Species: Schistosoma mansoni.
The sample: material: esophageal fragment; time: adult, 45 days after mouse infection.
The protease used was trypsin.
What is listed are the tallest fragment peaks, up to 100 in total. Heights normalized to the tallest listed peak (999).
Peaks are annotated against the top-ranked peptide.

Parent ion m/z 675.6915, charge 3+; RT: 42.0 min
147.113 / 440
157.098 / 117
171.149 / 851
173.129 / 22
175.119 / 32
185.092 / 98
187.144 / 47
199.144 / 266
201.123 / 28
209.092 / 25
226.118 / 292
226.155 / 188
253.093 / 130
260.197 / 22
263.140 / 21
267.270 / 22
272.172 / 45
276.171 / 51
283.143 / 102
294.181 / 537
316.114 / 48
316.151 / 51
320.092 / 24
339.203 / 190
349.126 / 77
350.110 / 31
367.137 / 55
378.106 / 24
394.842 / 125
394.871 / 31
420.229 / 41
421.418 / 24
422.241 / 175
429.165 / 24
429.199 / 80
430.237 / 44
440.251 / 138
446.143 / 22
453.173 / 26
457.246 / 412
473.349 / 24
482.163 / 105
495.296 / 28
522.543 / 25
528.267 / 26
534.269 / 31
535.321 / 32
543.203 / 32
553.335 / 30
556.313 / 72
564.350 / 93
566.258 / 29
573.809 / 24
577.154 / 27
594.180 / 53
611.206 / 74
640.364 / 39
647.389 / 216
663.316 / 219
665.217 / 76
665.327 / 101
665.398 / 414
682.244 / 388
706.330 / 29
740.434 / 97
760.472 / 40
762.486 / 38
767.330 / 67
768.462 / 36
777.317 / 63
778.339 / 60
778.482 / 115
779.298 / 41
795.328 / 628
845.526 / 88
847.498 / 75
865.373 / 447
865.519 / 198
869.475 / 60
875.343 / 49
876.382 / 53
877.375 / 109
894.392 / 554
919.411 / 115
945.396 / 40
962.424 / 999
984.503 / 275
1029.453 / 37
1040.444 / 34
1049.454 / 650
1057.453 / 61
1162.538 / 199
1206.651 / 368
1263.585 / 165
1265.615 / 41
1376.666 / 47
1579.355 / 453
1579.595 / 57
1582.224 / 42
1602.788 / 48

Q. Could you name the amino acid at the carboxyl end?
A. K (lysine).

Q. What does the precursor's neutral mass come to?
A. M = (m/z − 1.00728) × 3 = 2024.053 Da.

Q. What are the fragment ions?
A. 147.113 -> y1+ +K, 260.197 -> y2+ +I, 420.229 -> y3+ +C[Carbamidomethyl], 534.269 -> y4+ +N, 663.316 -> y5+ +E, 778.339 -> y6+ +D, 865.373 -> y7+ +S, 962.424 -> y8+ +P, 1049.454 -> y9+ +S, 1162.538 -> y10+ +I, 1263.585 -> y11+ +T, 1376.666 -> y12+ +L, 199.144 -> b2+ +VV, 762.486 -> b7+, 945.396 -> y8-NH3+, 845.526 -> b8-H2O+, 171.149 -> a2+, 339.203 -> internal PQL, 429.165 -> internal PSDE, 440.251 -> internal PQLT, 543.203 -> internal PSDEN, 553.335 -> internal PQLTI, 564.350 -> internal PKPQL, 640.364 -> internal PQLTIS, 665.398 -> internal PKPQLT

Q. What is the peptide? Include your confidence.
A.
- VVPKPQLTISPSDENC[Carbamidomethyl]IK	very high

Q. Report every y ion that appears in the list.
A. y1, y2, y3, y4, y5, y6, y7, y8, y9, y10, y11 and y12.

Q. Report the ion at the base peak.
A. At m/z 962.424: y8+, corresponding to the last 8 residues (PSDENCIK), charge 1+.

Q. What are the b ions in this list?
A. b2 and b7.

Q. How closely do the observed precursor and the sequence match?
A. The calculated m/z comes out at 675.6944, for an error of -4.2 ppm.